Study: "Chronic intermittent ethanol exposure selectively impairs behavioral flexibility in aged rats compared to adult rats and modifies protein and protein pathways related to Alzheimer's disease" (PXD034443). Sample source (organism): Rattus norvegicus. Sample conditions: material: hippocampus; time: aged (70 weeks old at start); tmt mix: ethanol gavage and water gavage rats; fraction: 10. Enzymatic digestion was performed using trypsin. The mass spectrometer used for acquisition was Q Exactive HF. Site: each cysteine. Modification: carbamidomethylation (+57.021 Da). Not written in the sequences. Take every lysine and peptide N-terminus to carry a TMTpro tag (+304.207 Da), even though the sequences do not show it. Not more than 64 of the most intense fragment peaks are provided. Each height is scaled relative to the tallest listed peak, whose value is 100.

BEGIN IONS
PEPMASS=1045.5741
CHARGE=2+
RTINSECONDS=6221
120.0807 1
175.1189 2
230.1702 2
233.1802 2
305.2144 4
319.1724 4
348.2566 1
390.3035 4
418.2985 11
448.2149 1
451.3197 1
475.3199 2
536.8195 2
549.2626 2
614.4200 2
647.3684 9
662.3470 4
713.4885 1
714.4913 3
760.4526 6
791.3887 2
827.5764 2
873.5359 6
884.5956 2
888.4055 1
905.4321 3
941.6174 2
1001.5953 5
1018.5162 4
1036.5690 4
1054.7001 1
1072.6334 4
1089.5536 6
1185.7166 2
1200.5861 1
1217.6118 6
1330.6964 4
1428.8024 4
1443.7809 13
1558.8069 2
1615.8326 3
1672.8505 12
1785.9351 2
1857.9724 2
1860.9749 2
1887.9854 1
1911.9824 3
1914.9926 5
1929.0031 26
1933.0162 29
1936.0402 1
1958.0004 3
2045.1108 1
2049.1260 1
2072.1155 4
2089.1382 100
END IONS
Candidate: LGGDLLQALNEITESGR, very strong, 99%
Elemental formula: C83[13C]7H153N23[15N]2O31; Intensity explained: 39%; Cleavages seen: 15 of 16; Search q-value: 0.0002; Species: Rattus norvegicus; Neutral mass: 2089.134 Da; Order taken from the database: S15-G16
Peak identities:
mz,ion
175.1189,y1
305.2144,tag ion
319.1724,y3
390.3035,a1
418.2985,b1
448.2149,y4
475.3199,b2
549.2626,y5
647.3684,b4
662.3470,y6
760.4526,b5
791.3887,y7
873.5359,b6
888.4055,y8-NH3
905.4321,y8
1001.5953,b7
1018.5162,y9
1036.5690,parent-H2O^2+
1072.6334,b8
1089.5536,y10
1185.7166,b9
1200.5861,y11-NH3
1217.6118,y11
1330.6964,y12
1428.8024,b11
1443.7809,y13
1558.8069,y14
1615.8326,y15
1672.8505,y16